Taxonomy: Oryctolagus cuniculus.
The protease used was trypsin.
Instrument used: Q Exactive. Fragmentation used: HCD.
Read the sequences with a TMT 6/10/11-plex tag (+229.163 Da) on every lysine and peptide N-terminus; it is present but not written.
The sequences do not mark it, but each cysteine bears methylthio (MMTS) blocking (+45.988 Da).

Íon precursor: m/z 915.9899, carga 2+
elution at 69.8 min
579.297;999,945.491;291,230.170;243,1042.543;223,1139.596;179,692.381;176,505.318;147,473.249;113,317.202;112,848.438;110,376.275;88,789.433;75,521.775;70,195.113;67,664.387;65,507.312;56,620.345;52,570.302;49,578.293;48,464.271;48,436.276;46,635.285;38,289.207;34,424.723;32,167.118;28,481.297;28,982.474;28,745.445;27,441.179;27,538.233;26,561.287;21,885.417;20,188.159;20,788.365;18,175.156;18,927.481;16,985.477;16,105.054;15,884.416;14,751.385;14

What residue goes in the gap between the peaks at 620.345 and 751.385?
The difference is 131.040, which corresponds to methionine (M), residue mass 131.040.

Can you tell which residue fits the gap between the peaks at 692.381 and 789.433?
The residue matching the gap of 97.052 is proline (P), residue mass 97.053.

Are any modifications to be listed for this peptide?
No.

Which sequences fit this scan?
SFDIPPPPMDEK
Est. probability: 0.99

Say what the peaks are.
{"internal-PP-CO": 167.118, "internal-PP": 195.113, "tag ion": 230.170, "a1": 289.207, "b1": 317.202, "y1": 376.275, "a2": 436.276, "internal-PPMD": 441.179, "b2": 464.271, "y6^2": 473.249, "y2": 505.318, "y7^2": 521.775, "internal-PPPMD": 538.233, "b3-H2O": 561.287, "y8^2": 570.302, "b3": 579.297, "y3": 620.345, "internal-PPPPMD": 635.285, "a4": 664.387, "b4": 692.381, "y4": 751.385, "b5": 789.433, "y5": 848.438, "y6-H2O": 927.481, "y6": 945.491, "y7": 1042.543, "y8": 1139.596}

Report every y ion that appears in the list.
y1, y2, y3, y4, y5, y6, y7 and y8.

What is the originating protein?
Phosphoglycerate mutase (PGAM2, G1U7S4), residues 118 to 129.

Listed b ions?
b1, b2, b3, b4 and b5.

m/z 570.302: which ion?
The peak at m/z 570.302 comes from y8^2, that is, the last 8 residues (PPPPMDEK), charge 2+.